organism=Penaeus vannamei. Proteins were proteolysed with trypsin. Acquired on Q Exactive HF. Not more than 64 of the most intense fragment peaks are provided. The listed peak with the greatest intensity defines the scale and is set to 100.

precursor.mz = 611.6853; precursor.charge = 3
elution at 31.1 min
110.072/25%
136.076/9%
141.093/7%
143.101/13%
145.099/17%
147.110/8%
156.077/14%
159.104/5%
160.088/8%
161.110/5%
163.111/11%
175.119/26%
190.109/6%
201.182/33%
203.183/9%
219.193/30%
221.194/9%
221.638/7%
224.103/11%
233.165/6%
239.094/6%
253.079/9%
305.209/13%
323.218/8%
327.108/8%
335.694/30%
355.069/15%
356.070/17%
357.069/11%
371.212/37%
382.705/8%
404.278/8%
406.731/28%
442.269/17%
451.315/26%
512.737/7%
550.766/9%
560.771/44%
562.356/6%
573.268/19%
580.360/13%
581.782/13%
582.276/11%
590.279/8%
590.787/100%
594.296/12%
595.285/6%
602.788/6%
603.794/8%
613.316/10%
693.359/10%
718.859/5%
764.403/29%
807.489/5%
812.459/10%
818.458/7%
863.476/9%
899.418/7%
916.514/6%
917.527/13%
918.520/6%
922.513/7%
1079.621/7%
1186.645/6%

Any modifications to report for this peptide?
Yes. Present: an iTRAQ 8-plex tag on the N-terminus and an iTRAQ 8-plex tag on K12.

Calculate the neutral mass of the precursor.
Taking the proton mass 1.00728 off the m/z and then multiplying by 3 gives 1832.034 Da.

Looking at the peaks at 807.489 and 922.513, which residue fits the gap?
Subtraction gives 115.024, which matches the residue mass of aspartate (D) (115.027).

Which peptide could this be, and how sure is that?
(+304.21)-HIDAAVDGGLEK(+304.21) [very strong]

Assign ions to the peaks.
371.21 is b_4++; 335.69 is b_3++; 406.73 is b_5++; 451.32 is y_1+; 110.07 is H immonium; 442.27 is b_1+; 580.36 is y_2+; 812.46 is b_5+; 922.51 is y_6+; 221.64 is b_1++; 562.36 is y_2-H2O+; 807.49 is y_5+